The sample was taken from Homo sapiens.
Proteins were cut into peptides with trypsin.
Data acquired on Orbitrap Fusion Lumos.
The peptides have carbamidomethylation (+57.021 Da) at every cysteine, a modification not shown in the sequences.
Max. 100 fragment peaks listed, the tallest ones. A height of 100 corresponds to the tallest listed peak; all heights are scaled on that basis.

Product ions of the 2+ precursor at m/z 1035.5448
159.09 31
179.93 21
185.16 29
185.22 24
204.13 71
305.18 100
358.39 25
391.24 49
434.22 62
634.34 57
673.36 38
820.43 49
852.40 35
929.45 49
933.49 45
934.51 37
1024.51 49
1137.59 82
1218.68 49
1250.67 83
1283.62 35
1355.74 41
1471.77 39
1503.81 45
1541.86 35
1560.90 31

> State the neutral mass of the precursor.
The neutral mass is 2069.075 Da, from (m/z − 1.00728) × 2.

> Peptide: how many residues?
20 residues.

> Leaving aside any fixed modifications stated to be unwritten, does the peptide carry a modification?
No.

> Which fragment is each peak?
y2 204.13, y3 305.18, y4 434.22, y6 634.34, y7 820.43, y8 933.49, y11 1218.68, y12 1355.74, y18 2+ 929.45, b11 1024.51, b12 1137.59, b13 1250.67, a2 185.16, Imm-W 159.09

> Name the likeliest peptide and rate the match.
VLGTASADHTALLWSIETGK
Estimated confidence: 0.99
Other possibilities: -

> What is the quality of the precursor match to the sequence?
We calculate m/z 1035.5469, so the error is -2.1 ppm.

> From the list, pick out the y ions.
y2, y3, y4, y6, y7, y8, y11, y12 and y18.